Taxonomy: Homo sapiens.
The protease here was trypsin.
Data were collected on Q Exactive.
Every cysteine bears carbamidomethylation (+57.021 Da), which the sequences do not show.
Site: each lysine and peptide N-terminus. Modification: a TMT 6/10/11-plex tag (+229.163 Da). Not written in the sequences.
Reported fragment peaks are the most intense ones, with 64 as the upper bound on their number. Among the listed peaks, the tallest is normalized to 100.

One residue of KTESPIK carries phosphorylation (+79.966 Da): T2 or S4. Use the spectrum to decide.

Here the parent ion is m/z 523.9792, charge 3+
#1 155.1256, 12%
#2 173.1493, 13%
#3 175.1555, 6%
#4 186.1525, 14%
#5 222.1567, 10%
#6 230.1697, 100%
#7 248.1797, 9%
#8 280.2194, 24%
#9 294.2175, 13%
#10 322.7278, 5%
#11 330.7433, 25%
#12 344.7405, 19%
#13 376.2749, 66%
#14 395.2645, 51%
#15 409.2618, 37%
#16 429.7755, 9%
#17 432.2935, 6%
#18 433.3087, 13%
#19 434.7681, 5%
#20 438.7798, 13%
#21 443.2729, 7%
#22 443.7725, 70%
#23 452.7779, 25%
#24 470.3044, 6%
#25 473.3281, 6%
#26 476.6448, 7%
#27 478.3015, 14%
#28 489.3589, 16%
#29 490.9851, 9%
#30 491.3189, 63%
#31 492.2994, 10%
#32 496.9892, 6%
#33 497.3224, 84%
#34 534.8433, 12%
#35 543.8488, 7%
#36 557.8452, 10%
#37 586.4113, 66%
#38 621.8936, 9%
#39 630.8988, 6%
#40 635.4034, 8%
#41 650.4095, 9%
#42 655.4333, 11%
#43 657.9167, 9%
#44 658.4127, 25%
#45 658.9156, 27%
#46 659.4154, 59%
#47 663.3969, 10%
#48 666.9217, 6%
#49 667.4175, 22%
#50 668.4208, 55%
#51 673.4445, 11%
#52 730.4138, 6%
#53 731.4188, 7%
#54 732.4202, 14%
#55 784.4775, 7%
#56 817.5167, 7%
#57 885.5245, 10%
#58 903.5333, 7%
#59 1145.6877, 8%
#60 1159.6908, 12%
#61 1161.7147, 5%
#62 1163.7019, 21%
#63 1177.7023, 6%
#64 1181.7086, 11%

Ion evidence (b2++ at 344.7405, b3++ at 409.2618 and b3+ at 817.5167) fits S4, not T2. Assigned site S4: KTES[+79.9663]PIK.

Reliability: very strong, 99%
Peaks accounted for: 376.2749 [y1+]; 489.3589 [y2+]; 586.4113 [y3+]; 294.2175 [b1++]; 344.7405 [b2++]; 817.5167 [b3+]; 409.2618 [b3++]; 655.4333 [y4-H3PO4+]; 784.4775 [y5-H3PO4+]; 885.5245 [y6-H3PO4+]; 443.7725 [b4-H3PO4++]; 492.2994 [b5-H3PO4++]; 491.3189 [parent-H3PO4+++]; 230.1697 [tag ion]